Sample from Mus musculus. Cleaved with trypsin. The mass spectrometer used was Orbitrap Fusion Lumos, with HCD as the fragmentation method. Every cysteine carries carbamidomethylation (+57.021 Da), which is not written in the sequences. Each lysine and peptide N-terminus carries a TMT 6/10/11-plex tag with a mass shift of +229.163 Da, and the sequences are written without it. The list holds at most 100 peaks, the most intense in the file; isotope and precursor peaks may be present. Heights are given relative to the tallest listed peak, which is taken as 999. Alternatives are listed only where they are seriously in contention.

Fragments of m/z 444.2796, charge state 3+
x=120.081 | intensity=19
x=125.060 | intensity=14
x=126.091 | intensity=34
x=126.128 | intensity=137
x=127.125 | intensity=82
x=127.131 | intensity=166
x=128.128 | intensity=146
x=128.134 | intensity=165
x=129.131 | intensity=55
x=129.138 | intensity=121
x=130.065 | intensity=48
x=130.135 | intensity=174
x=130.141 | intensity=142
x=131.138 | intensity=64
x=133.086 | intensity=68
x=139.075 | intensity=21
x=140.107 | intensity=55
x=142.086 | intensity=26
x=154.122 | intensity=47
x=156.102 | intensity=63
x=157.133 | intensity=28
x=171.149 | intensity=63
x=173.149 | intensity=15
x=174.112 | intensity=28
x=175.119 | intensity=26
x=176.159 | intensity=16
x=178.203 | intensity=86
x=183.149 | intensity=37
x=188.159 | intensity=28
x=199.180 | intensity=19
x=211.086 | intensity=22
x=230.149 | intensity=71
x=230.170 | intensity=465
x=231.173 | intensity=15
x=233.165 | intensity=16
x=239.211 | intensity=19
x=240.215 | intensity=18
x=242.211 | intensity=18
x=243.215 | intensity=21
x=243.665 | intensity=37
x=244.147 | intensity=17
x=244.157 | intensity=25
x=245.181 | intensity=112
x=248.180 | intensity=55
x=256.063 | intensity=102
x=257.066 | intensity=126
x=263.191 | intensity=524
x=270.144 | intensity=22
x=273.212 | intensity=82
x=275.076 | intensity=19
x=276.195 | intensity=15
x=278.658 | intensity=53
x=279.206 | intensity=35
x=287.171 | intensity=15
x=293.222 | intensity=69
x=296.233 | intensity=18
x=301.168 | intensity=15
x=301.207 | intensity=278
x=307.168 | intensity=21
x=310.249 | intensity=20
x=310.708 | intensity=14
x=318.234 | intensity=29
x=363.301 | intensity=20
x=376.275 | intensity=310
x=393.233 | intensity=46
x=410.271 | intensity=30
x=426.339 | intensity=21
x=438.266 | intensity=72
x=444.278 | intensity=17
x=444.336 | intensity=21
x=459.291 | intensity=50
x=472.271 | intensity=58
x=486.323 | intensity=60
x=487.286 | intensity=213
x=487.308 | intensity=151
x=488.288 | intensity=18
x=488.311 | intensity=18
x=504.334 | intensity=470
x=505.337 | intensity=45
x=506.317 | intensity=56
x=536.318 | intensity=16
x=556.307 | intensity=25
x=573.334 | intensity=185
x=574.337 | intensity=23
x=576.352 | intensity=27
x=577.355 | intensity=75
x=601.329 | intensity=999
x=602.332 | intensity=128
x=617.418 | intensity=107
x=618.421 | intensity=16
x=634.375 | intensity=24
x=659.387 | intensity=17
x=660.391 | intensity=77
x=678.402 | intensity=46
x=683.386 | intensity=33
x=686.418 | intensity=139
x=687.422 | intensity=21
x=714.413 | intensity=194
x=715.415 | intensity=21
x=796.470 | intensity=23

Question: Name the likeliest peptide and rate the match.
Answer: {"AWNLLQK": "high"}

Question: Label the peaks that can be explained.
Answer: 126.128 tag reporter, 127.125 tag reporter, 127.131 tag reporter, 128.128 tag reporter, 128.134 tag reporter, 129.131 tag reporter, 129.138 tag reporter, 130.135 tag reporter, 130.141 tag reporter, 131.138 tag reporter, 230.170 intact tag, 231.173 intact tag isotope, 244.157 y2-NH3++, 273.212 a1, 301.207 b1, 376.275 y1, 444.278 prec+++, 459.291 a2, 486.323 y2-H2O, 487.286 b2, 487.308 y2-NH3, 488.288 b2 isotope, 488.311 y2-NH3 isotope, 504.334 y2, 505.337 y2 isotope, 573.334 a3, 574.337 a3 isotope, 601.329 b3, 602.332 b3 isotope, 617.418 y3, 618.421 y3 isotope, 686.418 a4, 687.422 a4 isotope, 714.413 b4, 715.415 b4 isotope

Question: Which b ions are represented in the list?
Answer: b1, b2, b3 and b4.